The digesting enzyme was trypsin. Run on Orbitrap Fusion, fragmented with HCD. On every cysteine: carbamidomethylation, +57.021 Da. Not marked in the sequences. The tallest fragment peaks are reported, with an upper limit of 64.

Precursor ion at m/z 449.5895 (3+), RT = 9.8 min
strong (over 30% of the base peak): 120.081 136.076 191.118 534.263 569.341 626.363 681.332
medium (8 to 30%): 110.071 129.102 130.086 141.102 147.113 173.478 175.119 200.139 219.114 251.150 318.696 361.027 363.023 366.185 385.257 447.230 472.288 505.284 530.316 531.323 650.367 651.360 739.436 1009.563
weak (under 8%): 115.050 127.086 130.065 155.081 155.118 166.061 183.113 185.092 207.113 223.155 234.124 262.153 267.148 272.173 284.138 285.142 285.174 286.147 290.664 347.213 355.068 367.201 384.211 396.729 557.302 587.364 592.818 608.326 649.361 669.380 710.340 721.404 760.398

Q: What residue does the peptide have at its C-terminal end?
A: R, that is, arginine.

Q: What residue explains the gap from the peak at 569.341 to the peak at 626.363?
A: The step is 57.022; glycine (G) has residue mass 57.021 and matches it.

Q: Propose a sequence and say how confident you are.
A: LHDK[GG]LGPSPLR 0.99

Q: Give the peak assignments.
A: immonium H 110.071; y1 175.119; a2 223.155; b2 251.150; y5 2+ 285.174; y3 385.257; y4 472.288; y5 569.341; y6 626.363; b5 721.404

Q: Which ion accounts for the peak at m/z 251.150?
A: You are looking at b2 at m/z 251.150, which corresponds to the first 2 residues (LH), charge 1+.

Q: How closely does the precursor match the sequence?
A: The mass error is 0.0 ppm, as the calculated m/z is 449.5895.

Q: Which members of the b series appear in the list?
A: b2 and b5.